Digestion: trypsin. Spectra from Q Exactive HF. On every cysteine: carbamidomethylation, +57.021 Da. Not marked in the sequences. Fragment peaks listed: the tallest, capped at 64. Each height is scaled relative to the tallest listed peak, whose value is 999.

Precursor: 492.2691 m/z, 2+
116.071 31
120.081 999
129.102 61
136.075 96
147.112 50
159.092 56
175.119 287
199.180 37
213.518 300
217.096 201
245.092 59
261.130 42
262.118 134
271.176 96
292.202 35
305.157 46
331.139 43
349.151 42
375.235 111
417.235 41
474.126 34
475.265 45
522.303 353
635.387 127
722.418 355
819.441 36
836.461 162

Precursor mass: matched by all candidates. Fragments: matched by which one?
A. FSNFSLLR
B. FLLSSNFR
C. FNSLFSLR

Answer: C

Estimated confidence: 0.99
Peaks accounted for: 175.119 y1, 375.235 y3, 522.303 y4, 635.387 y5, 722.418 y6, 836.461 y7, 262.118 b2, 349.151 b3, 271.176 y2-NH3, 819.441 y7-NH3, 245.092 b2-NH3, 331.139 b3-H2O, 120.081 immonium F